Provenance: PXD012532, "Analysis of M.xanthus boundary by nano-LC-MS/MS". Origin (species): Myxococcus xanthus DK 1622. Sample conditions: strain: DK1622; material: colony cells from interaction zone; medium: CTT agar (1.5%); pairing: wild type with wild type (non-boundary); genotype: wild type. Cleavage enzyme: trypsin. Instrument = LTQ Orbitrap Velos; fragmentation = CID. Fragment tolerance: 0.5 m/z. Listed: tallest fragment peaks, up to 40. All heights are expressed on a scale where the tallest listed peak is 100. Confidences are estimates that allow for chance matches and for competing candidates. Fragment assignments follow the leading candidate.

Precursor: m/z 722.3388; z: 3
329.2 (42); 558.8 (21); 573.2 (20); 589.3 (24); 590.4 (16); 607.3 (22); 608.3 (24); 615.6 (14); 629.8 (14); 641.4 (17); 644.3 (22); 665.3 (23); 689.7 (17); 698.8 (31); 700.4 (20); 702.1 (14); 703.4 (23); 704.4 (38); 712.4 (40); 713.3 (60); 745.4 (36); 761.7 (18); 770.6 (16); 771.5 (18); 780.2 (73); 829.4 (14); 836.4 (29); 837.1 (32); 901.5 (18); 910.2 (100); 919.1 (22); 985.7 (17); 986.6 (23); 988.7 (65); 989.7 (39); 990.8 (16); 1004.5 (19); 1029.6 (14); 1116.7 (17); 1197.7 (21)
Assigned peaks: {"329.2": "y3 +PGR", "573.2": "y5 +ED", "644.3": "y6 +A", "745.4": "y7 +T", "641.4": "y12++", "780.2": "y14++ +YN", "836.4": "y15++ +L", "910.2": "y16++ +F", "607.3": "b6", "761.7": "b14++", "919.1": "b17++ +AED", "589.3": "b6-H2O", "698.8": "y13++ or y19+++"}
First choice: ASGMFLYNTNHALTAEDPGR
Match confidence: 0.99
Monoisotopic mass: 2164.0008 Da; Error: -2.9 ppm; Cleavages seen: 8 of 19; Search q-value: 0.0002; Species: Myxococcus xanthus; Order not fixed by the main ion series: A1-M4, Y7-N8, T9-L13, E16-D17, P18-R20